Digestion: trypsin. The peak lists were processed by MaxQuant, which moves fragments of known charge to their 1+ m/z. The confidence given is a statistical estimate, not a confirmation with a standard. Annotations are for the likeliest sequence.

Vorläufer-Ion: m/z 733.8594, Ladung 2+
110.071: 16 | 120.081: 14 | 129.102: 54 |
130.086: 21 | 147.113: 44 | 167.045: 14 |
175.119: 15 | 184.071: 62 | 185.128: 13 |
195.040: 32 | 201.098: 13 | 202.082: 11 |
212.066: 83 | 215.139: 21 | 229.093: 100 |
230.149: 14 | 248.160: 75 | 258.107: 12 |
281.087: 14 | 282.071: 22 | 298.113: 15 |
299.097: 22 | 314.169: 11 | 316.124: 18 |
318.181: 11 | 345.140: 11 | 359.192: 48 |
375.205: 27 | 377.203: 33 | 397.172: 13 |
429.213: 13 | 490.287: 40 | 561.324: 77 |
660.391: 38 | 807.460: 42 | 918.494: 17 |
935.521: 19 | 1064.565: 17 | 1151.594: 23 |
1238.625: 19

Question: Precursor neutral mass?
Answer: 1465.704 Da = 2 × (m/z − 1.00728).

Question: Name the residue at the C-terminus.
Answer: Lysine [K].

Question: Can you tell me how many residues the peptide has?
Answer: Peptide length = 13 residues.

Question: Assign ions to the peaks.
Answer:
147.113	y1+
248.160	y2+
377.203	y3+
490.287	y4+
561.324	y5+
660.391	y6+
807.460	y7+
935.521	y8+
1064.565	y9+
1151.594	y10+
1238.625	y11+
229.093	b2+
316.124	b3+
129.102	y1-H2O+
130.086	y1-NH3+
230.149	y2-H2O+
359.192	y3-H2O+
918.494	y8-NH3+
212.066	b2-NH3+
298.113	b3-H2O+
299.097	b3-NH3+
201.098	a2+
184.071	NS-H2O internal
185.128	AL internal
202.082	NS internal
258.107	EQ internal
314.169	ALE internal
318.181	FVA internal
345.140	SEQ internal
375.205	QFV internal
120.081	Imm-F

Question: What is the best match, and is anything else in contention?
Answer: NNSSEQFVALETK (secure)

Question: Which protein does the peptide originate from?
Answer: Protein lava lamp-like (LOC118263635, A0A9R0CWJ0, Spodoptera frugiperda), residues 1265 to 1277; it is shared, with other genes numbering 1.

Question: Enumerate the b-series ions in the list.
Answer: b2 and b3.

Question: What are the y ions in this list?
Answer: y1, y2, y3, y4, y5, y6, y7, y8, y9, y10 and y11.

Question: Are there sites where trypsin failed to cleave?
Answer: It has none.